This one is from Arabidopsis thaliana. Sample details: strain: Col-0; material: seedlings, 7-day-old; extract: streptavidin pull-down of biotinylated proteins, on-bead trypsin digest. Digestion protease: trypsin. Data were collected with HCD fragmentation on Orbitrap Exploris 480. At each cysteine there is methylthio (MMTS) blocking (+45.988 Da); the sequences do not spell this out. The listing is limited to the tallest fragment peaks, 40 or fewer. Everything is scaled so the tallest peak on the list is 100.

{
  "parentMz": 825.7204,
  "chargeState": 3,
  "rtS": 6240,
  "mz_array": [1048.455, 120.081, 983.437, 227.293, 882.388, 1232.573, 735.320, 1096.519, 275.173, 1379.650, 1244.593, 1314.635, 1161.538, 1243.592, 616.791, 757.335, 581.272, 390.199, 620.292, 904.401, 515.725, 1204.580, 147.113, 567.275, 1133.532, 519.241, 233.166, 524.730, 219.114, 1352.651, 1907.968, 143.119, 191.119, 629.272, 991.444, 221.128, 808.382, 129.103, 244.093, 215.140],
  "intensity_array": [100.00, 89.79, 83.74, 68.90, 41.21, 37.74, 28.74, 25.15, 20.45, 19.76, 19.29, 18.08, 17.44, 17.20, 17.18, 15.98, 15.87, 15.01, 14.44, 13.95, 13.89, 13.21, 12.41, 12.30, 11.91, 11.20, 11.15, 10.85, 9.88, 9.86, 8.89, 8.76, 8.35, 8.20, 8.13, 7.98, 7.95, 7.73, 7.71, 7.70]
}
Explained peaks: 147.113 y1 +K | 275.173 y3 +GA | 390.199 y4 +D | 519.241 y5 +E | 620.292 y6 +T | 735.320 y7 +D | 882.388 y8 +F | 983.437 y9 +T | 1096.519 y10 +I | 1243.592 y11 +F | 1314.635 y12 +A | 629.272 b5 | 757.335 b7 +GA | 904.401 b8 +F | 991.444 b9 +S | 1048.455 b10 +G | 524.730 b10++ | 1161.538 b11 +I | 581.272 b11++ | 1232.573 b12 +A | 616.791 b12++ | 1379.650 b13 +F | 129.103 y1-H2O | 515.725 b10-H2O++ | 1204.580 a12 | 191.119 AF-CO internal | 215.140 IT internal | 219.114 AF internal | 244.093 DGA internal | 120.081 immonium F | 1244.593 y11 isotope
Proposed sequence: MRPEDGAFSGIAFITFDTEDGAK
Probability correct: 0.99
Elemental formula: C109H163N27O37S
Theoretical neutral mass: 2474.1424 Da
Error: -1.2 ppm
Intensity explained: 83%
Bonds covered: 16 of 22
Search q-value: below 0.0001
Neutral mass: 2474.139 Da
Order not fixed by the main ion series: M1-D5, G6-A7, G21-A22